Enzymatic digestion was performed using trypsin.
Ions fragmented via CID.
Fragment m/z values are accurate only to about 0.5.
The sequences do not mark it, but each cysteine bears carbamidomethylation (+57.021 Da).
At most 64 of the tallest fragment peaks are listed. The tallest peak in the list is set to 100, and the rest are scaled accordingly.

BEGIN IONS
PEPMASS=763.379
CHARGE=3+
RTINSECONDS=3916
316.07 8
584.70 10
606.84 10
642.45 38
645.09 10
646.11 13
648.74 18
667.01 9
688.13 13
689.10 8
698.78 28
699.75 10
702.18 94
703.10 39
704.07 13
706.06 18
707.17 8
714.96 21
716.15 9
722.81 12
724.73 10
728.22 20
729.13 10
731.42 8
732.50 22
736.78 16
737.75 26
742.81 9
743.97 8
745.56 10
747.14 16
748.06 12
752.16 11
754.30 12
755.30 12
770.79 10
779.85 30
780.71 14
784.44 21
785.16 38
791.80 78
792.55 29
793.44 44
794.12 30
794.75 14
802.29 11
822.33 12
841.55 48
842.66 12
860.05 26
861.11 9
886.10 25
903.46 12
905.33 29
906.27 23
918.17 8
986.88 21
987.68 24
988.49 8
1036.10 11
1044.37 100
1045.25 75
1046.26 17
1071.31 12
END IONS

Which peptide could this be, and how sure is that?
  SLDYQVWLDEHSIGGAELQK [0.99]

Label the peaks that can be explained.
316.07 b3, 584.70 y11²⁺, 642.45 y12²⁺, 698.78 y13²⁺, 702.18 y7, 703.10 y7 isotope, 785.16 b13-H2O²⁺, 791.80 y14²⁺, 794.12 b13²⁺, 822.33 b14²⁺, 841.55 y15²⁺, 1044.37 y18²⁺

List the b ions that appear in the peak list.
b3, b13 and b14.

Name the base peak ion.
What appears at m/z 1044.37 is y18²⁺, namely the last 18 residues (DYQVWLDEHSIGGAELQK), charge 2+.